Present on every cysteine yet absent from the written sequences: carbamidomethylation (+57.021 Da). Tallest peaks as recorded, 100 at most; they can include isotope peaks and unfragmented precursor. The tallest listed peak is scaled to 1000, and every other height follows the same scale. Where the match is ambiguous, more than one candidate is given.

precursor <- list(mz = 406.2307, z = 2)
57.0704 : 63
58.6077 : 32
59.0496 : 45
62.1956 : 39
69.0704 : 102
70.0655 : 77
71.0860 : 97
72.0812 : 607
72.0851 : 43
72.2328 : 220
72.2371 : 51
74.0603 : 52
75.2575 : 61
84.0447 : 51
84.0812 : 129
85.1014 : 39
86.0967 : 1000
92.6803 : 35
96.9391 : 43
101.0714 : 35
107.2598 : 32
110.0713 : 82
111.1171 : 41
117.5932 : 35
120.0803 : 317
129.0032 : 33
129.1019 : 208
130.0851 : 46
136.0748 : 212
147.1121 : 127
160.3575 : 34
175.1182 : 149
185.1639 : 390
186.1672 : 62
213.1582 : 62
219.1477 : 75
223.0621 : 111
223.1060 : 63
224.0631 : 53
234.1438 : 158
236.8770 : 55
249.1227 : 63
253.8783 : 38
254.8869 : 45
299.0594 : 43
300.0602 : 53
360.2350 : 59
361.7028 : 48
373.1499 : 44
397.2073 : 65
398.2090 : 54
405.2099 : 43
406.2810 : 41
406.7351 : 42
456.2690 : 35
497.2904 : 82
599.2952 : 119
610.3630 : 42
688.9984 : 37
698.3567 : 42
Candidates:
  IVTTYSK [probable, 95%]
Molecular formula: C37H62N8O12
Precursor error: -2.3 ppm
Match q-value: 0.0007
Species: Nitrospira moscoviensis
Precursor neutral mass: 810.447 Da
Assignments: immonium V (72.0812), immonium T (74.0603), immonium K-NH3 (84.0812), immonium L/I (86.0967), y_1-H2O (129.1019), y_1-NH3 (130.0851), immonium Y (136.0748), y_1 (147.1121), a_2 (185.1639), a_2 isotope (186.1672), b_2 (213.1582), y_2 (234.1438), y_3 (397.2073), y_5 (599.2952)

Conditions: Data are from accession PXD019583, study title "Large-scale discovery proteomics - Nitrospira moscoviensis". This one is from Nitrospira moscoviensis. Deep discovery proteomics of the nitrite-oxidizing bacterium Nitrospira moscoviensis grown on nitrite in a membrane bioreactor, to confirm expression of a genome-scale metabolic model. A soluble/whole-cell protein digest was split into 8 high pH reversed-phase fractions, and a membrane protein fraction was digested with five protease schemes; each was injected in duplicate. Conditions of this sample: run type: fraction series; strain: M-1; genome: NZ_CP011801.1; material: cells; medium: NOB mineral salts medium with nitrite; setting: membrane bioreactor, steady state; extract: soluble protein fraction, high pH reversed-phase fractionated; fraction: high pH fraction 8. The protein sample was treated with trypsin for digestion. These spectra were measured on Q Exactive.